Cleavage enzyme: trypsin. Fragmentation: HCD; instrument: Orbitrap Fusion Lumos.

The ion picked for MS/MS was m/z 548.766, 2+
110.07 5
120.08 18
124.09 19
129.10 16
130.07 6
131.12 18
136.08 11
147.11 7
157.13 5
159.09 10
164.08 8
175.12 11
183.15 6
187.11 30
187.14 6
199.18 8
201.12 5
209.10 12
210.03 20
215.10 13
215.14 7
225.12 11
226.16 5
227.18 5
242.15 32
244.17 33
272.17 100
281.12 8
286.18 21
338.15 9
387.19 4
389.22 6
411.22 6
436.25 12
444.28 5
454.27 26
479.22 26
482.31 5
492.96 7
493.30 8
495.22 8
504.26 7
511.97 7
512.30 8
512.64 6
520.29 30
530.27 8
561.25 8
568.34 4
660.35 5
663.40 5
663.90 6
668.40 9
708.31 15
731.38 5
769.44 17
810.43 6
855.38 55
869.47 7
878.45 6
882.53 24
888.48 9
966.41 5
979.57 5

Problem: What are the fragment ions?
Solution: 272.17 (y2), 855.38 (y6), 242.15 (b2), 120.08 (Imm-F), 708.31 (y5), 225.12 (b2-NH3), 175.12 (y1), 281.12 (y4 2+), 561.25 (y4), 389.22 (b3), 966.41 (y7-NH3), 387.19 (y3)

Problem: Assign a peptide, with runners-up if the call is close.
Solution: LQFFC[Propionamide]DPR
Probability correct: 90%